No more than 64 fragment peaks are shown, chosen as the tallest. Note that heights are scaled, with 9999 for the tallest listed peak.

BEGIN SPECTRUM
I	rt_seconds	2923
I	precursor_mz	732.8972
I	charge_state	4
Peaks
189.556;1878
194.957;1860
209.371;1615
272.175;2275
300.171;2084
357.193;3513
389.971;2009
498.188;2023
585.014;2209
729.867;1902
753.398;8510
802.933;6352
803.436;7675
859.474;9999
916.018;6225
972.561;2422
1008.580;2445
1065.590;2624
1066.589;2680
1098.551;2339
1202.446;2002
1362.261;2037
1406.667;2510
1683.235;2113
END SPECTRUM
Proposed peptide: IWGIEEADAILLVGTNPRHEAAVLNAR (prob. 0.90)
Chemical formula: C130H210N38O39 | Calculated mass: 2927.5617 Da | Share of listed intensity explained: 66% | Bond coverage: 8 of 26 | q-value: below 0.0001 | Protein's organism: Chaetomium thermophilum | Precursor neutral mass: 2927.560 Da | Residues the ladder does not order: I1-W2, I4-A7, D8-A9, G14-R27
Fragment assignments:
ion	m/z
a(2)	272.175
b(2)	300.171
b(3)	357.193
y(14)(2+)	753.398
y(15)(2+)	802.933
y(15)(2+) iso1	803.436
y(16)(2+)	859.474
y(17)(2+)	916.018
y(18)(2+)	972.561
y(20)(2+)	1065.590
b(10)	1098.551

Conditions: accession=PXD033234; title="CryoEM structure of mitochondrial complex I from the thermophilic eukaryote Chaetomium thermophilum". Organism of origin: Thermochaetoides thermophila. Purified complex I reduced with TCEP, alkylated with IAA, digested on S-Trap, C18 desalted; nanoLC on 50 cm C18 column, 45 min gradient, Orbitrap Fusion Lumos data-dependent HCD. Experimental condition: material: purified mitochondrial complex I. Cleavage enzyme: trypsin. Fragmentation: HCD; instrument: Orbitrap Fusion Lumos.